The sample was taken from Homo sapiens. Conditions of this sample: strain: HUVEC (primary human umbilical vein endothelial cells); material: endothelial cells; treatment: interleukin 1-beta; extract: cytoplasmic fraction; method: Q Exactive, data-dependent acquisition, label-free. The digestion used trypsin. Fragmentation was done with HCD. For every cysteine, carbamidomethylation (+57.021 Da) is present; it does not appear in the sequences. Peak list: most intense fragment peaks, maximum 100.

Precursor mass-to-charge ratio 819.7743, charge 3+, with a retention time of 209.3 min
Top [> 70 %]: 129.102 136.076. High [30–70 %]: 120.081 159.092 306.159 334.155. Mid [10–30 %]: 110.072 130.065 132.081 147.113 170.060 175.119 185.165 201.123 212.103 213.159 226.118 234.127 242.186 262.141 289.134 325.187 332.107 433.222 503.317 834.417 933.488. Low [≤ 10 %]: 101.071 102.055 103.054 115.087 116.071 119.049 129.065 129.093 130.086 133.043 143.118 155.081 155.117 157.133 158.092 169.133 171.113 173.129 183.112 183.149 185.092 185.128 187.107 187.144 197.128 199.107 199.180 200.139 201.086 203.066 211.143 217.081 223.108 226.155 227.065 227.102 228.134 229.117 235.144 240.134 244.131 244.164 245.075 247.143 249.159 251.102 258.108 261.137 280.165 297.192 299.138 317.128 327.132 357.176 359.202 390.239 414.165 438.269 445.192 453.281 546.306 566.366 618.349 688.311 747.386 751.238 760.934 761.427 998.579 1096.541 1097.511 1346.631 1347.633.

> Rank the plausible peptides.
#1 WFVLKPNIISYYVSEDLKDK	confident

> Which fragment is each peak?
imm(E) 102.06, imm(F) 120.08, y1-H2O 129.10, y1-NH3 130.09, imm(Y) 136.08, y1 147.11, imm(W) 159.09, y3-NH3++ 187.11, y2-H2O 244.13, y2 262.14, a2 306.16, internal PNI 325.19, internal SED 332.11, b2 334.16, y3 390.24, internal SYY 414.17, b3 433.22, internal PNII 438.27, internal SEDL 445.19, internal LKPN 453.28, y4 503.32, b4 546.31, y5 618.35, y6 747.39, y7 834.42, y8 933.49, b8 998.58, y9 1096.54, y11 1346.63, y11 M+1 1347.63

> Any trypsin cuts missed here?
1 missed, following K18.

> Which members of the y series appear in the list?
y1, y2, y3, y4, y5, y6, y7, y8, y9 and y11.

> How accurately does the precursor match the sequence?
Error +0.8 ppm vs. calculated m/z 819.7737.

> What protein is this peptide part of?
Switch-associated protein 70 (SWAP70, Q9UH65), residues 231 to 250.